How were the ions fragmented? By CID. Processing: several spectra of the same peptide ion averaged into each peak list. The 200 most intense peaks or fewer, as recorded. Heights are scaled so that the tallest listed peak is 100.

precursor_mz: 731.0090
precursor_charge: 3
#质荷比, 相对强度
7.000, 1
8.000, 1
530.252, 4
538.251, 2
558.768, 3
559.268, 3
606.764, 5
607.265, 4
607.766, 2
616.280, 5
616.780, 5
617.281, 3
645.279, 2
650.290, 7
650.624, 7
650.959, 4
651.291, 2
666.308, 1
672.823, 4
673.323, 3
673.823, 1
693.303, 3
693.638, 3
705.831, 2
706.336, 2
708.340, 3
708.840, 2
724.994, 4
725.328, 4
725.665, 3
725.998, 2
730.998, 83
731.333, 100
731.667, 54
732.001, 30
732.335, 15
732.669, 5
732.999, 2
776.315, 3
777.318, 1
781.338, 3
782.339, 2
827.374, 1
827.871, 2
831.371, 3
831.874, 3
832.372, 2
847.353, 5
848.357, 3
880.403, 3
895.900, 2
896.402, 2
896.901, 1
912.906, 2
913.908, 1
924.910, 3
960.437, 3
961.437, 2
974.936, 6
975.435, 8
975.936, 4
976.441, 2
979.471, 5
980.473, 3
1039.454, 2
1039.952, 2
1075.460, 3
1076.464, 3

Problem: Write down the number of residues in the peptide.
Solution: 19 residues long.

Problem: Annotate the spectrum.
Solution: y4 = 530.252, y5 = 645.279, y6 = 776.315, y7 = 847.353, y8 = 960.437, y9 = 1075.460, y10^2 = 606.764, y12^2 = 705.831, y14^2 = 827.374, y15^2 = 895.900, y17^2 = 974.936, y17^3 = 650.290, y18^2 = 1039.454, y18^3 = 693.303, b5 = 538.251, b6 = 666.308, b7 = 781.338, b8 = 880.403, b9 = 979.471, b10^2 = 558.768, b11^2 = 616.280, b12^2 = 672.823, b13^2 = 708.340, b15^2 = 831.371, b16^2 = 912.906, parent-H2O^3 = 724.994, parent^3 = 730.998, b10^2 M+1 = 559.268, y10^2 M+1 = 607.265, y10^2 M+2 = 607.766, b11^2 M+1 = 616.780, b11^2 M+2 = 617.281, y17^3 M+1 = 650.624, y17^3 M+2 = 650.959, y17^3 M+3 = 651.291, b12^2 M+1 = 673.323, b12^2 M+2 = 673.823, y18^3 M+1 = 693.638, y12^2 M+1 = 706.336, b13^2 M+1 = 708.840, parent-H2O^3 M+1 = 725.328, parent-H2O^3 M+2 = 725.665, parent-H2O^3 M+3 = 725.998, parent^3 M+1 = 731.333, parent^3 M+2 = 731.667, parent^3 M+3 = 732.001, y6 M+1 = 777.318, b7 M+1 = 782.339, y14^2 M+1 = 827.871, b15^2 M+1 = 831.874, b15^2 M+2 = 832.372, y7 M+1 = 848.357, y15^2 M+1 = 896.402, y15^2 M+2 = 896.901, y8 M+1 = 961.437, y17^2 M+1 = 975.435, y17^2 M+2 = 975.936, y17^2 M+3 = 976.441, b9 M+1 = 980.473, y18^2 M+1 = 1039.952, y9 M+1 = 1076.464

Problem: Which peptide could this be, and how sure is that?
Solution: IETGHQDVVHDIAMDYYGK
How sure: very strong